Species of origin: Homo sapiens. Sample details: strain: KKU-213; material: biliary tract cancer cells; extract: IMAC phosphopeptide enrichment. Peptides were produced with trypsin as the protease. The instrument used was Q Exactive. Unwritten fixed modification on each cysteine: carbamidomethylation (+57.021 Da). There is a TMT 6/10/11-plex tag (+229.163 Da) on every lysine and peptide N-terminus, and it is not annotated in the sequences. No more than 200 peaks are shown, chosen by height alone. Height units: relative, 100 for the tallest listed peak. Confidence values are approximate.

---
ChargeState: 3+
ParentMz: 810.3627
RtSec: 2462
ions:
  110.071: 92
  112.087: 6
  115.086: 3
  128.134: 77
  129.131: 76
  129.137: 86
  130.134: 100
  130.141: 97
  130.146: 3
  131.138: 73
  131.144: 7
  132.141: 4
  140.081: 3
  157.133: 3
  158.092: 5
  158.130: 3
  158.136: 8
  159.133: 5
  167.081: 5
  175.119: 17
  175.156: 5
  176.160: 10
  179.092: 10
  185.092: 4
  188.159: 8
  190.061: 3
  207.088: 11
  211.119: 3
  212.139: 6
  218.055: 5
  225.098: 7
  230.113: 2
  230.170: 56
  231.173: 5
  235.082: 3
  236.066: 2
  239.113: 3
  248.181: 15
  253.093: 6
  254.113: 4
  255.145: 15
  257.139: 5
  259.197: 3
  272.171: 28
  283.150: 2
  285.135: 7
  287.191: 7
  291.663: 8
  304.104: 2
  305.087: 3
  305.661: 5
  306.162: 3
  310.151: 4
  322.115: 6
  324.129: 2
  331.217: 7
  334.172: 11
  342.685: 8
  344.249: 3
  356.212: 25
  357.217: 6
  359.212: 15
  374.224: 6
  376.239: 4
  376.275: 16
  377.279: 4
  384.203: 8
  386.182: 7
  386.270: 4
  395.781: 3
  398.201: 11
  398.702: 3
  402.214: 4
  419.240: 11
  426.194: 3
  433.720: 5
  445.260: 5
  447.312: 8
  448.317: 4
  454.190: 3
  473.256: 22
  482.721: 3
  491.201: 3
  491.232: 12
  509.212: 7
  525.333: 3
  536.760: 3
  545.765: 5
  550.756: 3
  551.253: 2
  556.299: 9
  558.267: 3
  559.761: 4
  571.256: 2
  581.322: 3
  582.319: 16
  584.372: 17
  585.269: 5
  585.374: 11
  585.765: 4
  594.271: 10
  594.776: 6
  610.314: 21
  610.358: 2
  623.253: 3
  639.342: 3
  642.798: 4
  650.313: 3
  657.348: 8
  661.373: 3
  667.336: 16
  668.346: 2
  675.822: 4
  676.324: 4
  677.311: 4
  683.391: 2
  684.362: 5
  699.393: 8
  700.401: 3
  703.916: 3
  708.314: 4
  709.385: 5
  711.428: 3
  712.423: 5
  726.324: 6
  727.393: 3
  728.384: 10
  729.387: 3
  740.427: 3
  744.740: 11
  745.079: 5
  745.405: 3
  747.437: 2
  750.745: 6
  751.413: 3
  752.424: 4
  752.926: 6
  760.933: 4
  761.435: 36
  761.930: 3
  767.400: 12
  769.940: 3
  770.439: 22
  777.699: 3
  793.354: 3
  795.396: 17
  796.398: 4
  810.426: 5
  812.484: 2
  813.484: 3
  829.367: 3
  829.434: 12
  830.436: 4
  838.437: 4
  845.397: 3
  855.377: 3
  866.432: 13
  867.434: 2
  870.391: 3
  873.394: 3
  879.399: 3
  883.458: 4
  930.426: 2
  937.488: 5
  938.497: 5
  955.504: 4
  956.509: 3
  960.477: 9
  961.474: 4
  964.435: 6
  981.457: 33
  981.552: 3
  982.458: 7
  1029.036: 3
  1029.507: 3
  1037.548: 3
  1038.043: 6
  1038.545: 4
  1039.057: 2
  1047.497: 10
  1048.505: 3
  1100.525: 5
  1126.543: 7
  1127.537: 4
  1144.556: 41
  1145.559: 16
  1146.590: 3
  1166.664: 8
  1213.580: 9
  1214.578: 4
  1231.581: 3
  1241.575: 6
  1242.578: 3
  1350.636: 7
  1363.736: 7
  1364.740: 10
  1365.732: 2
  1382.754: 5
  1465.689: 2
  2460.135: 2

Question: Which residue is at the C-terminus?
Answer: R, that is, arginine.

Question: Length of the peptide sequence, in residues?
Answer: It contains 19 residues.

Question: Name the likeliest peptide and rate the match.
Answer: ENHGQADHS(+79.97)PSMTATHFPR (near certain)

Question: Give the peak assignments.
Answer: 110.071 is imm(H), 112.087 is imm(R-NH3), 128.134 is reporter, 129.131 is reporter, 129.137 is reporter, 130.134 is reporter, 130.141 is reporter, 130.146 is reporter, 131.138 is reporter, 131.144 is reporter, 132.141 is reporter isotope, 158.092 is y(1)-NH3, 167.081 is int PS-H2O, 175.119 is y(1), 185.092 is int PS, 211.119 is int TH-CO, 225.098 is int DH-CO, 230.170 is whole tag, 231.173 is whole tag isotope, 239.113 is int TH, 253.093 is int DH, 255.145 is y(2)-NH3, 257.139 is int HF-CO, 272.171 is y(2), 285.135 is int HF, 305.661 is b(3)++, 306.162 is b(3)++ isotope, 310.151 is int ATH, 324.129 is int ADH, 331.217 is a(1), 334.172 is b(4)++, 359.212 is b(1), 386.182 is int THF, 398.201 is b(5)++, 398.702 is b(5)++ isotope, 402.214 is y(3)-NH3, 419.240 is y(3), 433.720 is b(6)++, 445.260 is a(2), 473.256 is b(2), 482.721 is b(7)-NH3++, 491.232 is b(7)++, 550.756 is b(8)-H2O++, 551.253 is b(8)-H2O++ isotope, 556.299 is y(4), 559.761 is b(8)++, 582.319 is a(3), 594.271 is b(9)-H3PO4++, 594.776 is b(9)-H3PO4++ isotope, 610.314 is b(3), 639.342 is y(5)-H2O, 642.798 is b(10)-H3PO4++, 650.313 is b(4)-NH3, 657.348 is y(5), 667.336 is b(4), 675.822 is y(12)-H3PO4++, 676.324 is y(12)-H3PO4++ isotope, 728.384 is y(6), 729.387 is y(6) isotope, 767.400 is a(5), 777.699 is parent-H3PO4+++, 795.396 is b(5), 796.398 is b(5) isotope, 829.434 is y(7), 830.436 is y(7) isotope, 838.437 is a(6), 866.432 is b(6), 867.434 is b(6) isotope, 960.477 is y(8), 961.474 is y(8) isotope, 964.435 is b(7)-NH3, 981.457 is b(7), 982.458 is b(7) isotope, 1047.497 is y(9), 1048.505 is y(9) isotope, 1126.543 is y(10)-H2O, 1127.537 is y(10)-H2O isotope, 1144.556 is y(10), 1145.559 is y(10) isotope, 1213.580 is y(11)-H3PO4, 1214.578 is y(11)-H3PO4 isotope, 1350.636 is y(12)-H3PO4